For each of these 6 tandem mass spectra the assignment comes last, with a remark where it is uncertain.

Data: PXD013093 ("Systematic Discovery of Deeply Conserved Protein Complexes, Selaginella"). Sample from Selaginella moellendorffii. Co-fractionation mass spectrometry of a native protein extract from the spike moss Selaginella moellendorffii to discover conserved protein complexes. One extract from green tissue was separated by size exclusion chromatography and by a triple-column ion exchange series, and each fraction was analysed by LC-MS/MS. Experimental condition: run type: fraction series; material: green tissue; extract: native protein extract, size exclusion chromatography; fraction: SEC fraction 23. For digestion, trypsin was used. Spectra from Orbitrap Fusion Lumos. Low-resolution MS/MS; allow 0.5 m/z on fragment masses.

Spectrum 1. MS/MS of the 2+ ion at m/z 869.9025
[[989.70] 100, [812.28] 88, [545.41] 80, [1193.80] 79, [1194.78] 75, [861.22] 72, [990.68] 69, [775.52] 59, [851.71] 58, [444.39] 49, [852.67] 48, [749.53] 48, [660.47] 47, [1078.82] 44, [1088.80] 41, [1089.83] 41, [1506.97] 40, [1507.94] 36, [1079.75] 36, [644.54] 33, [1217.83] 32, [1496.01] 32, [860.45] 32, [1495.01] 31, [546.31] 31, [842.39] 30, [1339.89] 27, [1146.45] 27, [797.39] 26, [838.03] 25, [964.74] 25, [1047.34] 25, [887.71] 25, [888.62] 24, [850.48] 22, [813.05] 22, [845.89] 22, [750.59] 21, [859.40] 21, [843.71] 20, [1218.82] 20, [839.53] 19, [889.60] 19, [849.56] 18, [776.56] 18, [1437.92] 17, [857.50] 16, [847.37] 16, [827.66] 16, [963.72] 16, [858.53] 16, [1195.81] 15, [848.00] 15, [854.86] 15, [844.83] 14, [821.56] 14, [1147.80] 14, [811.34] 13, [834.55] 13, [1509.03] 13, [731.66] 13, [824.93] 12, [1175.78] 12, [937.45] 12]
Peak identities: nothing assigned
Assignment: none found
Observed mass: 1737.790 Da

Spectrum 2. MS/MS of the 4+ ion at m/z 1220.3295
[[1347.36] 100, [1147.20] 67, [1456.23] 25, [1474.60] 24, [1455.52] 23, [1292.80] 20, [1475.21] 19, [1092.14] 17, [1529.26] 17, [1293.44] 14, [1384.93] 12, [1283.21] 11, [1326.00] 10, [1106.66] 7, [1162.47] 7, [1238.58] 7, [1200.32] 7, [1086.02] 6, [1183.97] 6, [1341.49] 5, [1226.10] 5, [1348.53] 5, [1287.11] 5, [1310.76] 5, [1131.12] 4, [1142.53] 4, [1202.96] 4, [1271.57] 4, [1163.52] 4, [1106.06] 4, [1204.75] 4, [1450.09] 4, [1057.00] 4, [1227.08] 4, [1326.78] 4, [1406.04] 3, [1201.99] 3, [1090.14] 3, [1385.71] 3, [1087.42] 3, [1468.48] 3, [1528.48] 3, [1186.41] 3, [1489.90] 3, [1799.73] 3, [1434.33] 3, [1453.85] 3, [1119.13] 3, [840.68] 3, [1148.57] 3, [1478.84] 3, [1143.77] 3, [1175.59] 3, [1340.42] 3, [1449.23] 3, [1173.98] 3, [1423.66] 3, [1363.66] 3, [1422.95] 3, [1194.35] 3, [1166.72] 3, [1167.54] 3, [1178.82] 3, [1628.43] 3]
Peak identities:
* 1147.20 = y18++
* 1292.80 = b32-H2O+++ or y32+++
Assignment: IVFGRWQDVISELGQYDGIFFDTYGEYYEDMREFHSQLPK, probability 55%; alternatively something unlisted, probability 45%
Observed mass: 4877.289 Da

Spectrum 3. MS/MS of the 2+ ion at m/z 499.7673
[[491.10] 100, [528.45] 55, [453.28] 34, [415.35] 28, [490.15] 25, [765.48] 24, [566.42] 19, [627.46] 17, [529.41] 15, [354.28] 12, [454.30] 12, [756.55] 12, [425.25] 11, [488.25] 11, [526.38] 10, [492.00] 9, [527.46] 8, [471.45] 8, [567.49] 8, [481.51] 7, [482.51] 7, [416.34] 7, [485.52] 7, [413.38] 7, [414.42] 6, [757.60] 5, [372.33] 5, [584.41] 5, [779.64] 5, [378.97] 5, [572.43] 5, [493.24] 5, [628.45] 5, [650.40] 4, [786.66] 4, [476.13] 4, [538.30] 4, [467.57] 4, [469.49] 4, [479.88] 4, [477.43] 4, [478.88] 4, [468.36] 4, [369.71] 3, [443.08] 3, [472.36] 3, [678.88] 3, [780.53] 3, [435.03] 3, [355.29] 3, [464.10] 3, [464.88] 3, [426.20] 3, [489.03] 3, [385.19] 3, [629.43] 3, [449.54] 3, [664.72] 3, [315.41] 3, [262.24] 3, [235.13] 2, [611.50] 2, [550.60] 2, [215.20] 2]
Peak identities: nothing assigned
Assignment: not identified
Observed mass: 997.520 Da

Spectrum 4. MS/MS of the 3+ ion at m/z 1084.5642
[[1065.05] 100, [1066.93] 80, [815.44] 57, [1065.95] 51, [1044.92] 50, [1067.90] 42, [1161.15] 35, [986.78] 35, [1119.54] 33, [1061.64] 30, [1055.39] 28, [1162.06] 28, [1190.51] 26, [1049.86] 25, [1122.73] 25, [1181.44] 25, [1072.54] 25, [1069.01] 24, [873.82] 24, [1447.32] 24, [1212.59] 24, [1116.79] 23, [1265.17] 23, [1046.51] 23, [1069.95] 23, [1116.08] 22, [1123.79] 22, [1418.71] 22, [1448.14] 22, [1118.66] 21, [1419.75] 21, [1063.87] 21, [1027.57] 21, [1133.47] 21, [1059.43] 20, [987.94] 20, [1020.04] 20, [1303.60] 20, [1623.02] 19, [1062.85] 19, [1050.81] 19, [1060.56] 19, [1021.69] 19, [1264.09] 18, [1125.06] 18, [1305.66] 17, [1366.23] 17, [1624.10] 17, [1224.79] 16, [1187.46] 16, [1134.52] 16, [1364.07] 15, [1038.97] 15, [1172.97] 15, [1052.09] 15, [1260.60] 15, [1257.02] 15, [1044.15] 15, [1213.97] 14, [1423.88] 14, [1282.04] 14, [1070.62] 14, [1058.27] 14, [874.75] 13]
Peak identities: nothing assigned
Assignment: not identified
Observed mass: 3250.671 Da

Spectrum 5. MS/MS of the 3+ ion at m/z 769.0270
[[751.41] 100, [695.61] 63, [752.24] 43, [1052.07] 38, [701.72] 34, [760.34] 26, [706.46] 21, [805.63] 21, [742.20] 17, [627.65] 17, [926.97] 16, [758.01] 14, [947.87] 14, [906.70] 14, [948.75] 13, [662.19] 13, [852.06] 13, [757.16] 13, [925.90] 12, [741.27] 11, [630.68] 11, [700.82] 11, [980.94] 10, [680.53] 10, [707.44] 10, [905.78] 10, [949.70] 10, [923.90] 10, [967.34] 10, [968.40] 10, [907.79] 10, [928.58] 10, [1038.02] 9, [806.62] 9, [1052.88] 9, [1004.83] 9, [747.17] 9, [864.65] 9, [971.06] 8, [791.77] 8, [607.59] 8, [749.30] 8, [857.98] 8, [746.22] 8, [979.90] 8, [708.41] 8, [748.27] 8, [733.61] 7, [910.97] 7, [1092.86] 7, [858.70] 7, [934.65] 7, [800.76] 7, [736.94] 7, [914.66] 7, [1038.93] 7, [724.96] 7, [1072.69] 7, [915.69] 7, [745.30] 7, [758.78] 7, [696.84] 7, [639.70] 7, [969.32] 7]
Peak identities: nothing assigned
Assignment: unidentified
Observed mass: 2304.059 Da

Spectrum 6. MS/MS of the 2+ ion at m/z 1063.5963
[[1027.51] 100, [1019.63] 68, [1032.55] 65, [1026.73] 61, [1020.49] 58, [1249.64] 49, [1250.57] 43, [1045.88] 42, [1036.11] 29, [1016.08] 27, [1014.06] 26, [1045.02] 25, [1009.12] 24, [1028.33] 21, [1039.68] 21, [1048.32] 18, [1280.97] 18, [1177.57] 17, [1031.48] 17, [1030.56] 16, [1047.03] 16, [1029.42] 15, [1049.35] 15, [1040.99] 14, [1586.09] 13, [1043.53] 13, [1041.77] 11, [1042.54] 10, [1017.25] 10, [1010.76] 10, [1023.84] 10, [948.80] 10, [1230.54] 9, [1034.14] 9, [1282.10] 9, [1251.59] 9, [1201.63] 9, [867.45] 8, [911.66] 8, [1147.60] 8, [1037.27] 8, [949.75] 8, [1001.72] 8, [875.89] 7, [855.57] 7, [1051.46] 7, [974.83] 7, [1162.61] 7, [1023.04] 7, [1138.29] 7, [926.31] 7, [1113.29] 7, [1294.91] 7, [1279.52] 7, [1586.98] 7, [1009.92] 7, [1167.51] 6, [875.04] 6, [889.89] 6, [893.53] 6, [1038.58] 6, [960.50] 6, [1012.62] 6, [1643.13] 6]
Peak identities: nothing assigned
Assignment: no reliable match
Observed mass: 2125.178 Da